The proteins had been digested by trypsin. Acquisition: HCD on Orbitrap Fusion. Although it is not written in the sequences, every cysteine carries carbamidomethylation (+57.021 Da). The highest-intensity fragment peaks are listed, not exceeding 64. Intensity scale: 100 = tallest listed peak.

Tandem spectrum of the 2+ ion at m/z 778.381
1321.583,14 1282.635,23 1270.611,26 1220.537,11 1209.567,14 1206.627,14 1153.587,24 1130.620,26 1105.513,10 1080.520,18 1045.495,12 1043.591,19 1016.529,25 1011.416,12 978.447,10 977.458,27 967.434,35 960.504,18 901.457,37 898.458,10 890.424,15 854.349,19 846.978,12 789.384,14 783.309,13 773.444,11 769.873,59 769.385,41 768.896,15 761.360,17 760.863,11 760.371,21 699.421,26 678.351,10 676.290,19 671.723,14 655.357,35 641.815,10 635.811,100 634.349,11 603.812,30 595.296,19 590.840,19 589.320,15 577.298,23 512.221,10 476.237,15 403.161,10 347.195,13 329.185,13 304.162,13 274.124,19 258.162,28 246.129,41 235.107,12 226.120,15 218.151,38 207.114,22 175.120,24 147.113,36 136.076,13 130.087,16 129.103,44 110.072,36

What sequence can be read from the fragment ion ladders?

The precursor m/z of 778.381 at charge 2+ translates to a neutral mass of 1554.747 Da.

y series | from C-terminus | start H2O + H+ (19.018):
y1 147.113: +128.095 = K
y2 218.151: +71.038 = A
y3 347.195: +129.044 = E
y4 476.237: +129.042 = E
y5 589.320: +113.083 = L/I
y7 773.444: +184.124 = a gap that may be A + L/I (this step gives no order)
y9 1016.529: +243.085 = a gap that may be D + Q, or E + N, or G + W (this step gives no order)
y10 1153.587: +137.058 = H
y11 1282.635: +129.048 = E
From the last y ion to the whole peptide (MH+): 273.12 = a gap that may be C(+57.02) + L/I, or S + W (this step gives no order)

Series: b; read from: N-terminus; start: a proton (1.007):
b2 274.124: +273.117 = a gap that may be C(+57.02) + L/I, or S + W (this step gives no order)
b3 403.161: +129.037 = E
b 783.309: +380.148 = an unread stretch
b 854.349: +71.040 = A
b 967.434: +113.085 = L/I
b 1080.520: +113.086 = L/I
b 1209.567: +129.047 = E
Remainder from the last b ion to MH+ minus water: 328.18 = an unread stretch

Together the steps give (273.117 Da)EH(243.085 Da)ALLEEAK, with each open stretch written as its mass. L = Leu or Ile.

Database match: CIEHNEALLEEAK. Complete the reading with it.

C[+57.0215]I weighs 273.115, for the gap of 273.117.
NE weighs 243.086, for the gap of 243.085.
Total: 1554.735 Da calculated, 1554.747 Da from the precursor.

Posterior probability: 0.99
Peaks accounted for:
y1 147.113
y2 218.151
y3 347.195
y4 476.237
y5 589.320
y7 773.444
y9 1016.529
y10 1153.587
y10^2+ 577.298
y11 1282.635
y11^2+ 641.815
b2 274.124
b3 403.161
b6 783.309
b7 854.349
b8 967.434
b9 1080.520
b10 1209.567
y1-18 129.103
y1-17 130.087
y3-18 329.185
b11-17 1321.583
a2 246.129
p-17^2+ 769.873
immonium H 110.072